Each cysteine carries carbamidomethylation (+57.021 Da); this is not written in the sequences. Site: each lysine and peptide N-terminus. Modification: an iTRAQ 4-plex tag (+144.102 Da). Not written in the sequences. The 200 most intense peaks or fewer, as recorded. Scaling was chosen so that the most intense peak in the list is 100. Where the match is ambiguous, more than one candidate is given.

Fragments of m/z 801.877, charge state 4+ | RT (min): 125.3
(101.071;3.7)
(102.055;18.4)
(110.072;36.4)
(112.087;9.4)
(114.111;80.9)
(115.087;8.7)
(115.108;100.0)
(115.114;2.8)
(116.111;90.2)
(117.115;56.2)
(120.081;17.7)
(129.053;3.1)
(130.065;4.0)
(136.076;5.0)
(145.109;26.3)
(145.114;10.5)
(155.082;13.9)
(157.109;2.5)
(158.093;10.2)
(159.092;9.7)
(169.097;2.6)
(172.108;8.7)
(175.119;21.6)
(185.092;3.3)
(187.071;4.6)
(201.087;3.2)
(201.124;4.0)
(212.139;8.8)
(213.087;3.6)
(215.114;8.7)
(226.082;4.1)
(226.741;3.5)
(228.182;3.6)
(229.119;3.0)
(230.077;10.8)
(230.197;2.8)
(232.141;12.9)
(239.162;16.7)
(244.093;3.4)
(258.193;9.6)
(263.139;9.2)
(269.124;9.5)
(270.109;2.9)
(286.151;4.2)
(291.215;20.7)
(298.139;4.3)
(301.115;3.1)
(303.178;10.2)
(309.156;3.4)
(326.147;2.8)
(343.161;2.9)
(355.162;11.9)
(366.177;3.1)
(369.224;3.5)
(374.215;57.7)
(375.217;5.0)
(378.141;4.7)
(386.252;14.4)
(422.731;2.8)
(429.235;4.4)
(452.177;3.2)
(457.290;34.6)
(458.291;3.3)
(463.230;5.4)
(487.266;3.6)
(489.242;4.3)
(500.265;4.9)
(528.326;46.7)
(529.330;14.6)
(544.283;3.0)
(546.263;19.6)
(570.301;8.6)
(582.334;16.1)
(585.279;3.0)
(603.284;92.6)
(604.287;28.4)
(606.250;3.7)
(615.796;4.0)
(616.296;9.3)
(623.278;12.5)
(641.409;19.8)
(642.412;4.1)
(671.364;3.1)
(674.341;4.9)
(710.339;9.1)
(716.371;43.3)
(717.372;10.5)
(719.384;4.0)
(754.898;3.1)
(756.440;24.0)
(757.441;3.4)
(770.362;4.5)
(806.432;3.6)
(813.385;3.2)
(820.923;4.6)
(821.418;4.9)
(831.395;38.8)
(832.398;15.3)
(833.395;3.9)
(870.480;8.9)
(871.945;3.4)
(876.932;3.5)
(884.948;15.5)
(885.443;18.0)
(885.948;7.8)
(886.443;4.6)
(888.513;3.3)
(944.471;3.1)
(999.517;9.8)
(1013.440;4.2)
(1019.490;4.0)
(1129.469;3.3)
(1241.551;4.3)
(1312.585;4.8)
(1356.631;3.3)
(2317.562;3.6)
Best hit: LQAALDNEAGGRPAMEPGNGS[Phospho]LDLGGDAAGR 99%
Molecular formula: C125[13C]3H211N41[15N]O50PS
Theoretical neutral mass: 3203.4789 Da
Bond coverage: 21 of 30
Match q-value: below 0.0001
Protein's organism: Mus musculus
Residues the ladder does not order: A9-P13, M15-E16, P17-S21
Annotated peaks: 175.119 [y1], 232.141 [y2], 303.178 [y3], 374.215 [y4], 489.242 [y5], 546.263 [y6], 603.284 [y7], 716.371 [y8], 831.395 [y9], 944.471 [y10], 258.193 [b1], 386.252 [b2], 457.290 [b3], 528.326 [b4], 641.409 [b5], 756.440 [b6], 870.480 [b7], 999.517 [b8], 719.384 [b13 2+], 754.898 [b14 2+], 884.948 [b16 2+], 157.109 [y1-H2O], 158.093 [y1-NH3], 215.114 [y2-NH3], 286.151 [y3-NH3], 585.279 [y7-H2O], 813.385 [y9-H2O], 369.224 [b2-NH3], 230.197 [a1], 155.082 [internal PG], 169.097 [internal PA], 187.071 [internal DA], 201.087 [internal EA], 201.124 [internal LD-CO], 226.082 [internal NE-H2O], 229.119 [internal LD], 230.077 [internal DN], 244.093 [internal NE], 269.124 [internal PGN], 301.115 [internal GGDA], 326.147 [internal PGNG], 343.161 [internal LDN], 101.071 [Imm-Q], 102.055 [Imm-E], 112.087 [Imm-R-NH3], 145.109 [whole tag], 114.111 [reporter], 115.108 [reporter], 115.114 [reporter], 116.111 [reporter], 117.115 [reporter], 375.217 [y4 isotope], 458.291 [b3 isotope], 529.330 [b4 isotope], 604.287 [y7 isotope], 642.412 [b5 isotope], 717.372 [y8 isotope], 757.441 [b6 isotope], 832.398 [y9 isotope], 833.395 [y9 2nd isotope], 885.443 [b16 2+ isotope], 885.948 [b16 2+ 2nd isotope], 886.443 [b16 2+ 3rd isotope]

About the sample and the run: The biological material was derived from Mus musculus. The sample: material: primary astrocytes; extract: singly phosphorylated peptides; fraction: 2. Peptides were produced with trypsin as the protease. The mass spectrometer used for acquisition was Q Exactive.